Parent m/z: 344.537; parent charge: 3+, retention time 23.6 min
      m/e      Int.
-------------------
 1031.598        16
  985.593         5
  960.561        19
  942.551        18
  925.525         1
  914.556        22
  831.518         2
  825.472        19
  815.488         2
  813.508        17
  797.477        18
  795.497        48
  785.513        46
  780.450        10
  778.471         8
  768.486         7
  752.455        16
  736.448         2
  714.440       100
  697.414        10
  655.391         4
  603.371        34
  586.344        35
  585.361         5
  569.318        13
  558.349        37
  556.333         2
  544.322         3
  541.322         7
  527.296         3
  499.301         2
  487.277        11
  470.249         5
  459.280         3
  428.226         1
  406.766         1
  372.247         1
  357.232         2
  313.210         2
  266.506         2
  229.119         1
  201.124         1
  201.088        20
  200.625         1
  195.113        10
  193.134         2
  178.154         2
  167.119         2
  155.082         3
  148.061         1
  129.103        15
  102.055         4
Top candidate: RRSSVKVEA - 0.99
Calculated monoisotopic mass: 1030.5883 Da
Explained intensity: 66%
Bond coverage: 7 of 8
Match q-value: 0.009
Protein match: NGFI-A-binding protein 2 (NAB2, Q15742)
Taxon: Homo sapiens
Precursor neutral mass: 1030.589 Da
Labelled peaks: b2 at 313.210; b3++ at 200.625; b4 at 487.277; b5 at 586.344; b6 at 714.440; b7 at 813.508; b8 at 942.551; y2-H2O at 201.088; b4-NH3 at 470.249; b5-NH3 at 569.318; b6-NH3 at 697.414; b7-H2O at 795.497; b8-NH3 at 925.525; a3 at 372.247; a4 at 459.280; a5 at 558.349; a7 at 785.513; a8 at 914.556; precursor at 1031.598; int VE-CO at 201.124; int VE at 229.119; imm E at 102.055

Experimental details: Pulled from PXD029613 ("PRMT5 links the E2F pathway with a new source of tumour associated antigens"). Organism: Homo sapiens. The sample: strain: HCT116; material: colon cancer cells. Which protease was used? None; the peptides were measured undigested. Instrument of acquisition: Orbitrap Fusion Lumos.